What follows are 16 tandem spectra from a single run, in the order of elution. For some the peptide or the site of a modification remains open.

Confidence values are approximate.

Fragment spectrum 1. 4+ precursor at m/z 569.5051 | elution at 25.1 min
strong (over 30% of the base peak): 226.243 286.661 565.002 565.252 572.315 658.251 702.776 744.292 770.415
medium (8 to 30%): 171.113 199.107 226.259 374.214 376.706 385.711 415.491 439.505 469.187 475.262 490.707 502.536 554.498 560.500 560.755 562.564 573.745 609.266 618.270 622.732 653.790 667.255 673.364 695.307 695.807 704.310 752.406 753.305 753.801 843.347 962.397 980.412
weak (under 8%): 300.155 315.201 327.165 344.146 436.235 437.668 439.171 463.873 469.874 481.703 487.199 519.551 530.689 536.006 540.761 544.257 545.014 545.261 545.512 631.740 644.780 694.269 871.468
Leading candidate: HSHHHS(ph)SSTPSAATPTPTAGAR [30%]; or HSHHHSS(ph)STPSAATPTPTAGAR [20%]; or HSHHHSSST(ph)PSAATPTPTAGAR [15%]; or HSHHHSSS(ph)TPSAATPTPTAGAR [15%]; or something else [20%]
Positional isomers that this scan does not fully resolve.
Assignments for the first candidate: {"internal TP-CO": 171.113, "internal TP": 199.107, "y6²⁺": 286.661, "internal TPT": 300.155, "internal PSAA": 327.165, "b3-H2O": 344.146, "y4": 374.214, "y8-H2O²⁺": 376.706, "y8²⁺": 385.711, "y9²⁺": 436.235, "y5": 475.262, "b9-H3PO4²⁺": 490.707, "b14³⁺": 502.536, "b9-H2O²⁺": 530.689, "precursor-H3PO4⁴⁺": 545.014, "precursor-H3PO4⁴⁺ M+1": 545.261, "precursor-H3PO4⁴⁺ M+2": 545.512, "precursor-H2O⁴⁺": 565.002, "precursor-NH3⁴⁺": 565.252, "y6": 572.315, "b5-H2O": 618.270, "b11-H2O²⁺": 622.732, "b11²⁺": 631.740, "b13-H3PO4²⁺": 653.790, "b12-H2O²⁺": 658.251, "b12²⁺": 667.255, "y7": 673.364, "b13²⁺": 702.776, "b14-H3PO4²⁺": 704.310, "b14-H2O²⁺": 744.292, "y8-H2O": 752.406, "b14²⁺": 753.305, "b14²⁺ M+1": 753.801, "y8": 770.415, "b16-H2O²⁺": 843.347, "y9": 871.468, "b9-H3PO4": 980.412}

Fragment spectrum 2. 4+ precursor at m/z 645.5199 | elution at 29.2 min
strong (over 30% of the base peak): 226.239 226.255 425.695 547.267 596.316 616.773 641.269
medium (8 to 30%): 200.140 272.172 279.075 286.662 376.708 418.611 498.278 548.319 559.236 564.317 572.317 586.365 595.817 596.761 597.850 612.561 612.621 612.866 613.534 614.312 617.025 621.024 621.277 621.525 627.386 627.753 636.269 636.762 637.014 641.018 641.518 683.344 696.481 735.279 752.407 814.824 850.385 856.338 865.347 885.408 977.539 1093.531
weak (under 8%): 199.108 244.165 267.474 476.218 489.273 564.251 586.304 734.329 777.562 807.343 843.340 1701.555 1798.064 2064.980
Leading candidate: HSHHHHSSST(ph)PSSAATPT(ph)PTAGAR [20%]; or HSHHHHSS(ph)STPSSAATPT(ph)PTAGAR [10%]; or HSHHHHSSS(ph)TPSSAATPT(ph)PTAGAR [10%]; or HSHHHHSSSTPSS(ph)AATPT(ph)PTAGAR [5%]; or something else [55%]
Positional isomers that this scan does not fully resolve.
Assignments for the first candidate: {"y6²⁺": 286.662, "y8-H3PO4²⁺": 376.708, "y8²⁺": 425.695, "y9²⁺": 476.218, "b10-H3PO4²⁺": 559.236, "y6": 572.317, "precursor-H3PO4⁴⁺": 621.024, "precursor-H3PO4⁴⁺ M+1": 621.277, "precursor-H3PO4⁴⁺ M+2": 621.525, "b5": 636.269, "precursor-H2O⁴⁺": 641.018, "precursor-NH3⁴⁺": 641.269, "precursor-NH3⁴⁺ M+1": 641.518, "y8-H3PO4": 752.407, "b15²⁺": 814.824, "y8": 850.385, "b16-H2O²⁺": 856.338, "b16²⁺": 865.347}

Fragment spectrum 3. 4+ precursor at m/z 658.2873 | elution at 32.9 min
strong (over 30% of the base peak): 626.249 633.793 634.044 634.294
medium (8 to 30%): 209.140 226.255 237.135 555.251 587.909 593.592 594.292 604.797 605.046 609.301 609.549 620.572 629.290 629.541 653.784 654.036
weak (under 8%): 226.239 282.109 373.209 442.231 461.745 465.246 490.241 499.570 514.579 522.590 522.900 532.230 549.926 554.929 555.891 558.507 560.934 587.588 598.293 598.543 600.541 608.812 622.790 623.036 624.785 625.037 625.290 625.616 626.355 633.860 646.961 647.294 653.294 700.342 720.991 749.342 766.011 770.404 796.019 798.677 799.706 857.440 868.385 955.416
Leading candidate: HVVEEPS(ph)KDEKTSESGSALS(ph)PEK [45%]; or HVVEEPSKDEKTS(ph)ESGSALS(ph)PEK [30%]; or HVVEEPSKDEKT(ph)SESGSALS(ph)PEK [15%]
Positional isomers that this scan does not fully resolve.
Assignments for the first candidate: {"a2": 209.140, "b2": 237.135, "y3": 373.209, "y4-H3PO4": 442.231, "b4": 465.246, "b5": 594.292, "y6-H3PO4": 626.355, "precursor-H3PO4⁴⁺": 633.793, "precursor-H3PO4⁴⁺ M+1": 634.044, "precursor-H3PO4⁴⁺ M+2": 634.294, "y5": 653.294, "precursor-H2O⁴⁺": 653.784, "precursor-NH3⁴⁺": 654.036, "y8-H3PO4": 770.404, "y21³⁺": 798.677, "y9-H3PO4": 857.440, "y8": 868.385, "y9": 955.416}

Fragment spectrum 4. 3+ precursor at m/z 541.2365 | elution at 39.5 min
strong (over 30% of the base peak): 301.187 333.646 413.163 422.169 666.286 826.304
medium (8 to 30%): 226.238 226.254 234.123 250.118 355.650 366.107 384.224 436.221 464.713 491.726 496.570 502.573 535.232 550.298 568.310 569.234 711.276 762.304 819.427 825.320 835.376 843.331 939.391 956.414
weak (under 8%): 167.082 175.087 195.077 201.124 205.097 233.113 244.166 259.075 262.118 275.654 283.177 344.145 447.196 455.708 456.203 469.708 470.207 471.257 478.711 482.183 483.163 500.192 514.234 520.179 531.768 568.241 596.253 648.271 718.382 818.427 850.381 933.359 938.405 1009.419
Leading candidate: QM(ox)SHLDDIPST(ph)PGK [95%]
Assignments: {"b2-NH3": 259.075, "y3-H2O": 283.177, "y3": 301.187, "y6²⁺": 333.646, "internal LDD": 344.145, "b6-H2O²⁺": 355.650, "internal PST(ph)": 366.107, "y4-H3PO4": 384.224, "b7-H2O²⁺": 413.163, "b7²⁺": 422.169, "b8-H2O²⁺": 469.708, "y5-H3PO4": 471.257, "b8²⁺": 478.711, "b4-H2O": 482.183, "b4-NH3": 483.163, "b4": 500.192, "internal PST(ph)PG": 520.179, "precursor-H2O³⁺": 535.232, "y6-H3PO4": 568.310, "y5": 569.234, "b5-NH3": 596.253, "y6-H2O": 648.271, "y6": 666.286, "b6-NH3": 711.276, "b7-H2O": 825.320, "b7-NH3": 826.304, "b7": 843.331, "b8-H2O": 938.405, "b8-NH3": 939.391, "b8": 956.414, "y9": 1009.419}

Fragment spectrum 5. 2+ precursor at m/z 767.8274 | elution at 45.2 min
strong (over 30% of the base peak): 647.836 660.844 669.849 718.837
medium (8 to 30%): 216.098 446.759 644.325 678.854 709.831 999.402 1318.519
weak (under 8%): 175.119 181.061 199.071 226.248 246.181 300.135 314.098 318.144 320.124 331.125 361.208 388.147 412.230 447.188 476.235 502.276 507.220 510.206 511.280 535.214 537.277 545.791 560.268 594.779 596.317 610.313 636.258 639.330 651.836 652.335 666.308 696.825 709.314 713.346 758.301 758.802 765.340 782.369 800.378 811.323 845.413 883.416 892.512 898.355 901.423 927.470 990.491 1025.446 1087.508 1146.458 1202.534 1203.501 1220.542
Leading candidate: FTS(ph)EPNIRPAS(ph)R [98%]
Assignments: {"y1": 175.119, "b3-H3PO4": 318.144, "y4-H3PO4": 412.230, "y8-H3PO4²⁺": 446.759, "b4-H3PO4": 447.188, "y4": 510.206, "y9-H3PO4²⁺": 511.280, "y9²⁺": 560.268, "y10-H3PO4²⁺": 594.779, "y5": 666.308, "precursor-H3PO4²⁺": 718.837, "y8-H3PO4": 892.512, "b8-H3PO4": 927.470, "y8": 990.491, "b8": 1025.446}

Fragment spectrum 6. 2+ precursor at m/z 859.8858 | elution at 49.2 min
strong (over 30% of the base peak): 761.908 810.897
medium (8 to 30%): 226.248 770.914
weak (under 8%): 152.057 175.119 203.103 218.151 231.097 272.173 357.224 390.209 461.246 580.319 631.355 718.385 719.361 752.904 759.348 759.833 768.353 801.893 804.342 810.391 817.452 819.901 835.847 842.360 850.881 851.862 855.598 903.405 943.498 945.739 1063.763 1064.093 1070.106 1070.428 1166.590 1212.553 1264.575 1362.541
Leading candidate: LSRPGS(ph)GS(ph)VSGLASQR [99%]
Assignments: {"y1": 175.119, "b3": 357.224, "y3": 390.209, "y4": 461.246, "b6-H3PO4": 580.319, "y6": 631.355, "y7": 718.385, "y14²⁺": 759.833, "b8-H3PO4": 804.342, "precursor-H3PO4²⁺": 810.897, "y8": 817.452, "precursor-H2O²⁺": 850.881, "b9-H3PO4": 903.405, "y10-H3PO4": 943.498, "y13-H3PO4": 1264.575, "y13": 1362.541}

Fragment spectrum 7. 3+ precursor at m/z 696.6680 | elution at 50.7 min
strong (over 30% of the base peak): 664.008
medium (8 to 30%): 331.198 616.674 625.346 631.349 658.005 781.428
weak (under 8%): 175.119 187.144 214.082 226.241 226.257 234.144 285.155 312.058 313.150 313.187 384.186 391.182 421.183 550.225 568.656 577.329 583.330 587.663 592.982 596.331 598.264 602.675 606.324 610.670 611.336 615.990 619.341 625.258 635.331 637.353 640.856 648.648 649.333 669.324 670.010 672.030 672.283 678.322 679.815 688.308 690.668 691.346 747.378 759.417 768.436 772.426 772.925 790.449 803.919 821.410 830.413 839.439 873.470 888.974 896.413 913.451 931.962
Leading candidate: S(ph)GSVAIRPSSISRPTT(ph)PSK [45%]; or SGS(ph)VAIRPSSISRPTT(ph)PSK [30%]; or S(ph)GSVAIRPSSISRPT(ph)TPSK [5%]; or SGS(ph)VAIRPSSISRPT(ph)TPSK [5%]; or something else [15%]
Positional isomers that this scan does not fully resolve.
Assignments for the first candidate: {"b3-H3PO4": 214.082, "y2": 234.144, "b3": 312.058, "b4-H3PO4": 313.150, "y3-H2O": 313.187, "y3": 331.198, "b5-H3PO4": 384.186, "y16³⁺": 592.982, "b13-H3PO4²⁺": 640.856, "precursor-H3PO4³⁺": 664.008, "y12²⁺": 669.324, "precursor-H2O³⁺": 690.668, "y13²⁺": 747.378, "y7-H3PO4": 768.436, "y15-H3PO4²⁺": 790.449, "y14²⁺": 803.919, "b16-H3PO4²⁺": 830.413, "y15²⁺": 839.439, "y16²⁺": 888.974}

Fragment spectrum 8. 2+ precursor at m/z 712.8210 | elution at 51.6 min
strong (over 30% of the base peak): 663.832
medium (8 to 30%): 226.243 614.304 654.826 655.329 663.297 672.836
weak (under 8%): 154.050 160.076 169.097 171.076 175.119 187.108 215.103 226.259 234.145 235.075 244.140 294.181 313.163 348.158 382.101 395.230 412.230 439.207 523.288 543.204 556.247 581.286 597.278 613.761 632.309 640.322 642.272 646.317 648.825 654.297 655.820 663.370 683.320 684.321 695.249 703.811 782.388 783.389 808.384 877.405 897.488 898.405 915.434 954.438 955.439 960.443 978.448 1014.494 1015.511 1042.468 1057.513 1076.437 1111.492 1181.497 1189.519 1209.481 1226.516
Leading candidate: RSS(ph)VGSASGFSFR [90%]
Assignments: {"y1": 175.119, "b2": 244.140, "b3-H3PO4": 313.163, "b4-H3PO4": 412.230, "precursor-H3PO4²⁺": 663.832, "y6-NH3": 683.320, "precursor-H2O²⁺": 703.811, "y9-NH3": 898.405, "y9": 915.434, "y10": 1014.494, "y11": 1181.497}

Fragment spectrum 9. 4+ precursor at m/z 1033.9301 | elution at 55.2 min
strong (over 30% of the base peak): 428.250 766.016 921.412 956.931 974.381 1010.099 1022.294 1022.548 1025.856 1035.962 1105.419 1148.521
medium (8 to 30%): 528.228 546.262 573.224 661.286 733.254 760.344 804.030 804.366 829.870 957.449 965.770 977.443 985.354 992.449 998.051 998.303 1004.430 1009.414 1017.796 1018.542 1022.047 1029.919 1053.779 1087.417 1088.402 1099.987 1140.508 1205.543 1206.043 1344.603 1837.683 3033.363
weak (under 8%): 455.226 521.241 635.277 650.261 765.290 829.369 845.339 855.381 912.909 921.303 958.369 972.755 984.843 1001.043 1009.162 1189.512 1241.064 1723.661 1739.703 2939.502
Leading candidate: SQNQDSGQEMPS(ph)PDAANPQSAAPSPTDGDREDQSEPPSK [90%]
Assignments: {"y4": 428.250, "internal PQSAA": 455.226, "b5": 573.224, "y22³⁺": 766.016, "y23³⁺": 804.030, "y23³⁺ M+1": 804.366, "y15²⁺": 829.369, "y15²⁺ M+1": 829.870, "b8": 845.339, "y17²⁺": 921.412, "y18²⁺": 956.931, "b9": 974.381, "y19²⁺": 992.449, "y29³⁺": 1010.099, "y20²⁺": 1035.962, "y30³⁺": 1053.779, "b10-H2O": 1087.417, "b10-NH3": 1088.402, "y21²⁺": 1099.987, "b10": 1105.419, "y22²⁺": 1148.521, "y23²⁺": 1205.543, "y23²⁺ M+1": 1206.043, "y24²⁺": 1241.064, "y12": 1344.603, "b17-H3PO4": 1739.703, "b17": 1837.683}

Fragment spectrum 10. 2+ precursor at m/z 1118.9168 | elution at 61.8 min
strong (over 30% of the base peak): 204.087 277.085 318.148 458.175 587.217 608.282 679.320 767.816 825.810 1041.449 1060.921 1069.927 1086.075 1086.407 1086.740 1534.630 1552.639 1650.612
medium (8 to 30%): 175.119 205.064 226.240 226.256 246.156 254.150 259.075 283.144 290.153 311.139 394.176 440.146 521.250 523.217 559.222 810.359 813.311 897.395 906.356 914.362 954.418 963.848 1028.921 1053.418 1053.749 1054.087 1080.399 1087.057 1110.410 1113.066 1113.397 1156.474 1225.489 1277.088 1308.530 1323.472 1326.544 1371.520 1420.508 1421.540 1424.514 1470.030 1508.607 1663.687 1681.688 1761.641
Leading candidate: FYM(ox)EPETS(ph)DSGSMASGSMAR [98%]
Assignments: {"y1": 175.119, "y2": 246.156, "internal M(ox)E-H2O": 259.075, "internal M(ox)E": 277.085, "a2": 283.144, "b2": 311.139, "b3-CH4SO": 394.176, "internal YM(ox)E": 440.146, "b3": 458.175, "y5": 521.250, "b4-CH4SO": 523.217, "a4": 559.222, "b4": 587.217, "y6": 608.282, "y7": 679.320, "y8": 810.359, "b6": 813.311, "y16²⁺": 825.810, "y9": 897.395, "b7": 914.362, "y10": 954.418, "y18²⁺": 963.848, "y11": 1041.449, "precursor-H3PO4²⁺": 1069.927, "precursor-NH3²⁺": 1110.410, "y12": 1156.474, "y13-H3PO4": 1225.489, "y13": 1323.472, "y14-H3PO4": 1326.544, "y14": 1424.514, "y16-H3PO4": 1552.639, "y16": 1650.612, "y17-H3PO4": 1681.688, "y17-H2O": 1761.641}

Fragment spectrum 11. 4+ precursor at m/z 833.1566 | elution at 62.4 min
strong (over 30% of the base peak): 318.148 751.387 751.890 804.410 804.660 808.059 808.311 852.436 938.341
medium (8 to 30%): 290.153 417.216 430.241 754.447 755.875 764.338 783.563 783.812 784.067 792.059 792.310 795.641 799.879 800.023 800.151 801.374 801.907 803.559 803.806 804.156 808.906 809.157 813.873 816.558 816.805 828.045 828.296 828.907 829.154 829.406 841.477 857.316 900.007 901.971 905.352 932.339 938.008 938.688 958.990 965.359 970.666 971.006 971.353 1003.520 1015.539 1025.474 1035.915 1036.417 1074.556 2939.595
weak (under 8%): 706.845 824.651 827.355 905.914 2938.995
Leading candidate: KKPEASLSSSS(ph)SSGNVTTPTQTASTSHLMTVK [35%]; or KKPEASLSSSSS(ph)SGNVTTPTQTASTSHLMTVK [25%]; or KKPEASLSSSSSS(ph)GNVTTPTQTASTSHLMTVK [20%]; or something else [20%]
Positional isomers that this scan does not fully resolve.
Assignments for the first candidate: {"y14²⁺": 751.387, "y14²⁺ M+1": 751.890, "b7": 754.447, "b15²⁺": 764.338, "y23³⁺": 801.374, "y15²⁺": 801.907, "b16²⁺": 813.873, "b8": 841.477, "y16²⁺": 852.436, "y17²⁺": 901.971, "b18-H2O²⁺": 905.914, "y18²⁺": 958.990, "y9": 1003.520, "b10": 1015.539, "y10": 1074.556}

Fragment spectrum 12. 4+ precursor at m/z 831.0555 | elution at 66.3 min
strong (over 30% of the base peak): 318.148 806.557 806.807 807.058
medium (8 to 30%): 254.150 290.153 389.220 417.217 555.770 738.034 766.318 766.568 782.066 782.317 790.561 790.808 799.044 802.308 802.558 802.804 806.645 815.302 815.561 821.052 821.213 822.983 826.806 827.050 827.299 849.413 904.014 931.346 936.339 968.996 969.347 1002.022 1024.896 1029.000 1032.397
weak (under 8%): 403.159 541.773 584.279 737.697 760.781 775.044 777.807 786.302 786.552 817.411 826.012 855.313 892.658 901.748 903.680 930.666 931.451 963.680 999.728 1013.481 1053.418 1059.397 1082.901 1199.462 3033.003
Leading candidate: M(ox)GLVNES(ph)DSEDSSEHDKDVDDEKYWS(ph)E [20%]; or M(ox)GLVNES(ph)DSEDS(ph)SEHDKDVDDEKYWSE [10%]; or M(ox)GLVNES(ph)DSEDSS(ph)EHDKDVDDEKYWSE [10%]; or M(ox)GLVNESDS(ph)EDSSEHDKDVDDEKYWS(ph)E [5%]; or something else [55%]
Positional isomers that this scan does not fully resolve.
Assignments for the first candidate: {"b3-CH4SO": 254.150, "a3": 290.153, "b3": 318.148, "a4": 389.220, "y3-H3PO4": 403.159, "b4": 417.217, "precursor-H3PO4⁴⁺": 806.557, "precursor-H3PO4⁴⁺ M+1": 806.807, "precursor-H3PO4⁴⁺ M+2": 807.058, "b7": 827.299, "y23³⁺": 968.996, "y24³⁺": 1002.022, "y16²⁺": 1024.896, "y8-H3PO4": 1053.418}

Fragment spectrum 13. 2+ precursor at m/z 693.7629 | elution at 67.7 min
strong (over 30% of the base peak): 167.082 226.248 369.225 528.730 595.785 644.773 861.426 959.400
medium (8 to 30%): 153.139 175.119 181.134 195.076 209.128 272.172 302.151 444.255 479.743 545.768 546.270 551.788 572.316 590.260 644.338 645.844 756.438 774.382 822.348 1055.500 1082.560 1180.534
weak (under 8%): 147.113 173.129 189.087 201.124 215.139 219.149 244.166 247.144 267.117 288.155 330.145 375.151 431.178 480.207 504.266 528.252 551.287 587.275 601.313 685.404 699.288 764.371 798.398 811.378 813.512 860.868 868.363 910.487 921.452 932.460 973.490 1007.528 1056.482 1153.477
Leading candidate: YS(ph)PPYYS(ph)PPR [99%]
Assignments: {"y1": 175.119, "y2": 272.172, "b3-H3PO4": 330.145, "y3": 369.225, "y8-H3PO4²⁺": 479.743, "y7²⁺": 480.207, "y8²⁺": 528.730, "b5-H3PO4": 590.260, "y5-H3PO4": 601.313, "precursor-H3PO4²⁺": 644.773, "y5": 699.288, "y6-H3PO4": 764.371, "y7-H3PO4": 861.426, "y7": 959.400}

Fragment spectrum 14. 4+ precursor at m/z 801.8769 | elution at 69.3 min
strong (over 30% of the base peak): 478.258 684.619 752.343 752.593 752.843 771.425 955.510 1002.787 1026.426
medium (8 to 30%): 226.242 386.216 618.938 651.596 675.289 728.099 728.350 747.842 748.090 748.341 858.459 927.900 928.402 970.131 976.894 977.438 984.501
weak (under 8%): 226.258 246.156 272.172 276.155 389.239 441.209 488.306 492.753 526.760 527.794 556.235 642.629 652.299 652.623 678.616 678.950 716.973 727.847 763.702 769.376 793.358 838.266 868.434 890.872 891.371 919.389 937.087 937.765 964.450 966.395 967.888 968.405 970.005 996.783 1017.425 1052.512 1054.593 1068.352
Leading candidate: VVPTNQDS(ph)DTEPKKETEGDVPSPADVIEK [40%]; or VVPT(ph)NQDSDTEPKKETEGDVPSPADVIEK [25%]; or VVPTNQDSDT(ph)EPKKETEGDVPSPADVIEK [20%]; or VVPTNQDSDTEPKKET(ph)EGDVPSPADVIEK [5%]
Positional isomers that this scan does not fully resolve.
Assignments for the first candidate: {"y2": 276.155, "y7²⁺": 386.216, "y3": 389.239, "internal PTNQ": 441.209, "y9²⁺": 478.258, "y4": 488.306, "y10²⁺": 527.794, "internal PTNQD": 556.235, "y27⁴⁺": 752.343, "y27⁴⁺ M+1": 752.593, "y27⁴⁺ M+2": 752.843, "y7": 771.425, "y8": 858.459, "y9": 955.510, "y18²⁺": 970.005, "y27³⁺": 1002.787}

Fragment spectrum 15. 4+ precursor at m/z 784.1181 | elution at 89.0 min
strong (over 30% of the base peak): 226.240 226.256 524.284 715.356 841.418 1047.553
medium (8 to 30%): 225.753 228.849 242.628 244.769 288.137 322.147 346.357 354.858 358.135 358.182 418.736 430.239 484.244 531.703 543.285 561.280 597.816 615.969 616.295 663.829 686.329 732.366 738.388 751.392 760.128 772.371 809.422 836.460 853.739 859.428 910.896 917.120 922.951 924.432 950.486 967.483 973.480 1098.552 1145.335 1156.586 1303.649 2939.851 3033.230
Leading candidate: GMVSSGGPVS(ph)PGPVYPGGRPGAGGLM(ox)PGMPGTR [85%]; or something else [15%]
Assignments: {"b3": 288.137, "y7²⁺": 358.182, "y4": 430.239, "y5": 561.280, "y7": 715.356, "y23³⁺": 732.366, "b9": 772.371, "y18-CH4SO²⁺": 809.422, "y18²⁺": 841.418, "y19²⁺": 922.951}

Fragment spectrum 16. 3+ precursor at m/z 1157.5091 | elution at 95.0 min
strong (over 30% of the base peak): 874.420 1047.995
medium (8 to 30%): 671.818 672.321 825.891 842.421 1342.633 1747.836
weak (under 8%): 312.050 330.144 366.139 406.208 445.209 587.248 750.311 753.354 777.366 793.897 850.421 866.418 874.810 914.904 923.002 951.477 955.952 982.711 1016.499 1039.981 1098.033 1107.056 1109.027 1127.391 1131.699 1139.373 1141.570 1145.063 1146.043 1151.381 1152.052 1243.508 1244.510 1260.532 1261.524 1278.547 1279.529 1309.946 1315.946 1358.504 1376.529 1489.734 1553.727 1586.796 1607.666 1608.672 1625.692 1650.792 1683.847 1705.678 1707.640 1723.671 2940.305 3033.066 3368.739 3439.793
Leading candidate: S(ph)MSGELYNNNSVPSYPPPNPM(ox)FTGSTSGASGVK [75%]; or SMS(ph)GELYNNNSVPSYPPPNPM(ox)FTGSTSGASGVK [15%]; or something else [10%]
Positional isomers that this scan does not fully resolve.
Assignments for the first candidate: {"internal PPPN": 406.208, "internal PSYP": 445.209, "b6-H3PO4": 587.248, "y14²⁺": 671.818, "y14²⁺ M+1": 672.321, "b7-H3PO4": 750.311, "y16²⁺": 777.366, "y17-CH4SO²⁺": 793.897, "y17²⁺": 825.891, "y18-CH4SO²⁺": 842.421, "y10": 850.421, "y18²⁺": 874.420, "y11": 951.477, "y19²⁺": 955.952, "y21²⁺": 1047.995, "b12-H3PO4": 1278.547, "y14": 1342.633, "b12-H2O": 1358.504, "b12": 1376.529, "y16-CH4SO": 1489.734, "y16": 1553.727, "b15-H3PO4": 1625.692, "y17": 1650.792, "b15": 1723.671, "y18": 1747.836}

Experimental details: The biological source of the sample is Arabidopsis thaliana. Proteolytic enzyme: trypsin. How were the spectra acquired? On Q Exactive, using HCD.